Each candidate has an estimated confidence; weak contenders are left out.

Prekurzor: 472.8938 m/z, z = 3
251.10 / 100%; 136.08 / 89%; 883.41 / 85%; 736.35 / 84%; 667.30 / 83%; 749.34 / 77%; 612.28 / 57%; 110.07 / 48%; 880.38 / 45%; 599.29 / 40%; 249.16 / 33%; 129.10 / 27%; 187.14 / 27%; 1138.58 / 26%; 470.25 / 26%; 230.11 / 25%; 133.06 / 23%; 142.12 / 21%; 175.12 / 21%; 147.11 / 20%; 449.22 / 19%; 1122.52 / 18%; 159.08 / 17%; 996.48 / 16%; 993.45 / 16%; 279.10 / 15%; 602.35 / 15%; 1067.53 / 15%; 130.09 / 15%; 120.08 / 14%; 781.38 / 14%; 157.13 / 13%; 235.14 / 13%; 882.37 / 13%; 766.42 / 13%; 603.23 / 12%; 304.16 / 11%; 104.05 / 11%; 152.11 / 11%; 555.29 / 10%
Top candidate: DYAAIFHEHTGR (0.99)
Chemical formula: C63H89N19O19 | Monoisotopic mass: 1415.6582 Da | Intensity explained: 47% | Backbone bonds with an ion: 7 of 11 | Observed mass: 1415.660 Da | Residues whose order the peaks leave open: D1-Y2, A4-I5, H9-G11
Fragment ions:
mz,ion
110.07,immonium H
120.08,immonium F
136.08,immonium Y
159.08,int(TG)
175.12,y1+
251.10,a2+
279.10,b2+
470.25,y4+
599.29,y5+
736.35,y6+
883.41,y7+
1067.53,y9+
1138.58,y10+

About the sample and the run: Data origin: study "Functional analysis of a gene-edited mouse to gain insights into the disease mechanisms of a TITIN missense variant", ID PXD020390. The sample is from Mus musculus. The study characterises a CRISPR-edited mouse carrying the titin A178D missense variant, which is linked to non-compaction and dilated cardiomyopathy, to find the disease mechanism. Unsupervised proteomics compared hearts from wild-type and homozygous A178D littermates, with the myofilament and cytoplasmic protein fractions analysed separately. Recorded for this sample: material: heart. Peptides were generated by digestion with trypsin. Run on Q Exactive.